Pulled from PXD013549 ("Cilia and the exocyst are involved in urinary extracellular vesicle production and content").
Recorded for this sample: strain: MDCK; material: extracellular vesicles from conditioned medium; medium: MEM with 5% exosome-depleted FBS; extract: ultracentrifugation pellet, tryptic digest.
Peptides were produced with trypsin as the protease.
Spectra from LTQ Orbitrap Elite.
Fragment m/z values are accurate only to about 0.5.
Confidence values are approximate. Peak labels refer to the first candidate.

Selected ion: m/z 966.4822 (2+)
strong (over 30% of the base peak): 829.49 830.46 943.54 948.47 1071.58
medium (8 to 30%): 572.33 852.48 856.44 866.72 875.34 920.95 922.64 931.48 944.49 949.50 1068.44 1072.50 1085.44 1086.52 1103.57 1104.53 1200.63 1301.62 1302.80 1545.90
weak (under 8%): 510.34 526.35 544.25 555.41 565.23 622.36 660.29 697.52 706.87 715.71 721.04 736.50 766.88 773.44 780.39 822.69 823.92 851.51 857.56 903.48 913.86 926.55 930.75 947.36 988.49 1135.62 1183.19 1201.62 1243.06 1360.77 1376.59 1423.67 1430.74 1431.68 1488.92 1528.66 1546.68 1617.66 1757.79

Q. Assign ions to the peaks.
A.
y8	829.49
y9	943.54
y10	1071.58
y8 M+1	830.46
y16++	866.72
y12	1301.62
y10 M+1	1072.50
b10	1103.57
y11 or b11	1200.63
b10-H2O	1085.44
y9 M+1	944.49
b10 M+1	1104.53
y14	1545.90
y6	572.33
y12 M+1	1302.80
y13	1430.74
b17	1757.79
y9-NH3	926.55
b12	1360.77
y13 M+1	1431.68
y6-NH3	555.41

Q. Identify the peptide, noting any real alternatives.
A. SLSVDETEKNPC(cam)GAGIVR
Confidence in the match: 0.99